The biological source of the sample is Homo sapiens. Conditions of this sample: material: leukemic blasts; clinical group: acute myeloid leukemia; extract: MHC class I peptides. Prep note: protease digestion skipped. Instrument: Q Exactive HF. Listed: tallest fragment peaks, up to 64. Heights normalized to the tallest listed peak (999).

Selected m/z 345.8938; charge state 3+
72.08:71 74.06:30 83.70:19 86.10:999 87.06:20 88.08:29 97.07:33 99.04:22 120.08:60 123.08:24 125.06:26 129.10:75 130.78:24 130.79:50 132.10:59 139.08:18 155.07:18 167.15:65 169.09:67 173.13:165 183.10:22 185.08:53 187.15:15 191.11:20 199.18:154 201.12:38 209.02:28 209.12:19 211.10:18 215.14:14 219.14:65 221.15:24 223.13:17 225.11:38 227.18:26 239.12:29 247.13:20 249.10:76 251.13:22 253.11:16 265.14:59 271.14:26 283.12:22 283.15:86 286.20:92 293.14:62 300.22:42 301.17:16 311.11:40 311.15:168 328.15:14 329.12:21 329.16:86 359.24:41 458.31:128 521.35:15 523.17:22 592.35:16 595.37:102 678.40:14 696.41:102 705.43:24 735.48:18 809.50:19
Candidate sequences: {"IILTHVIRA": 0.99}
Modifications: none
Chemical formula: C48H86N14O11
Calculated monoisotopic mass: 1034.6600 Da
Intensity explained: 46%
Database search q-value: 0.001
Peak assignments: 359.24 (y3+), 458.31 (y4+), 595.37 (y5+), 696.41 (y6+), 809.50 (y7+), 227.18 (b2+), 678.40 (y6-H2O+), 199.18 (a2+), 187.15 (LT-CO internal), 215.14 (LT internal), 239.12 (TH internal), 72.08 (Imm-V), 74.06 (Imm-T), 86.10 (Imm-L/I)